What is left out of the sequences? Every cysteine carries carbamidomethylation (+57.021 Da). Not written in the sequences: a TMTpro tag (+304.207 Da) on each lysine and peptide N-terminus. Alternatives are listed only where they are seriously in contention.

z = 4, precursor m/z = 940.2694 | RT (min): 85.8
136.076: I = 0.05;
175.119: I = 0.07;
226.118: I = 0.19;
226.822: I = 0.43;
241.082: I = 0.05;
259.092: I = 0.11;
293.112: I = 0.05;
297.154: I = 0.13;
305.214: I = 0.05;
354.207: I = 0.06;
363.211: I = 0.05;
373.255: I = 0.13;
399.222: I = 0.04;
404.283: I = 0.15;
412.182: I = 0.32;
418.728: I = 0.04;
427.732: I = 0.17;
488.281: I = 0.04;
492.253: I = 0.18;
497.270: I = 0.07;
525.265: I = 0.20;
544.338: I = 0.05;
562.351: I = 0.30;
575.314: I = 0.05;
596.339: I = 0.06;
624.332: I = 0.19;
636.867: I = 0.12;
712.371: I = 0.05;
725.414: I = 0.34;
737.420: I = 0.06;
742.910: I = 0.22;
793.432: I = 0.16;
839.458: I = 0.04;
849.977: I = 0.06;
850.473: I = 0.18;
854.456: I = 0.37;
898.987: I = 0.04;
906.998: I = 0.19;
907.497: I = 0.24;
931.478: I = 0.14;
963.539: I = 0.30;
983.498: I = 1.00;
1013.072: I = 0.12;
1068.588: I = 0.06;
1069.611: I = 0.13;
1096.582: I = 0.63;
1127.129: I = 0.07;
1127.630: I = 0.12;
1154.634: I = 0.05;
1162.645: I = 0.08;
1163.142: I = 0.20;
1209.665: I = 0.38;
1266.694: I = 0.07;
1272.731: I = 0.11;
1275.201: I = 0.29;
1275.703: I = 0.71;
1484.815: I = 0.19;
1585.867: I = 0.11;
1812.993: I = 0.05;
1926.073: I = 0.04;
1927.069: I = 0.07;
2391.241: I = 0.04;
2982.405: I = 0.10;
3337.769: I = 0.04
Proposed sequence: VGTYEELIPQADLVINLTPDKQHSDVVR
Confidence in the match: 99%
Formula: C155[13C]14H275N39[15N]4O52 | Precursor mass error: -1.7 ppm | Bond coverage: 22 of 27 | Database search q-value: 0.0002 | Order taken from the database: G2-T3, P9-Q10, P19-D20, K21-Q22
Peaks accounted for:
136.076: I = 0.05 (imm Y);
175.119: I = 0.07 (y1);
226.118: I = 0.19 (int. PQ);
226.822: I = 0.43 (n/a);
241.082: I = 0.05 (int. EE-H2O);
259.092: I = 0.11 (int. EE);
293.112: I = 0.05 (int. YE);
297.154: I = 0.13 (int. PQA);
305.214: I = 0.05 (intact tag);
354.207: I = 0.06 (n/a);
363.211: I = 0.05 (n/a);
373.255: I = 0.13 (y3);
399.222: I = 0.04 (int. ADLV);
404.283: I = 0.15 (b1);
412.182: I = 0.32 (int. PQAD);
418.728: I = 0.04 (n/a);
427.732: I = 0.17 (n/a);
488.281: I = 0.04 (y4);
492.253: I = 0.18 (n/a);
497.270: I = 0.07 (n/a);
525.265: I = 0.20 (int. PQADL);
544.338: I = 0.05 (b3-H2O);
562.351: I = 0.30 (b3);
575.314: I = 0.05 (y5);
596.339: I = 0.06 (n/a);
624.332: I = 0.19 (int. PQADLV);
636.867: I = 0.12 (y8++);
712.371: I = 0.05 (y6);
725.414: I = 0.34 (b4);
737.420: I = 0.06 (n/a);
742.910: I = 0.22 (y10++);
793.432: I = 0.16 (y11++);
839.458: I = 0.04 (n/a);
849.977: I = 0.06 (y12++);
850.473: I = 0.18 (y20+++);
854.456: I = 0.37 (b5);
898.987: I = 0.04 (n/a);
906.998: I = 0.19 (y13++);
907.497: I = 0.24 (y13++ isotope);
931.478: I = 0.14 (n/a);
963.539: I = 0.30 (y14++);
983.498: I = 1.00 (b6);
1013.072: I = 0.12 (y15++);
1068.588: I = 0.06 (a7);
1069.611: I = 0.13 (y16++);
1096.582: I = 0.63 (b7);
1127.129: I = 0.07 (y17++);
1127.630: I = 0.12 (y17++ isotope);
1154.634: I = 0.05 (n/a);
1162.645: I = 0.08 (y18++);
1163.142: I = 0.20 (y18++ isotope);
1209.665: I = 0.38 (b8);
1266.694: I = 0.07 (y20-NH3++);
1272.731: I = 0.11 (y8);
1275.201: I = 0.29 (y20++);
1275.703: I = 0.71 (y20++ isotope);
1484.815: I = 0.19 (y10);
1585.867: I = 0.11 (y11);
1812.993: I = 0.05 (y13);
1926.073: I = 0.04 (y14);
1927.069: I = 0.07 (y14 isotope);
2391.241: I = 0.04 (n/a);
2982.405: I = 0.10 (n/a);
3337.769: I = 0.04 (y27-NH3)

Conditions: Digestion was done with trypsin. Instrument of acquisition: Orbitrap Fusion Lumos.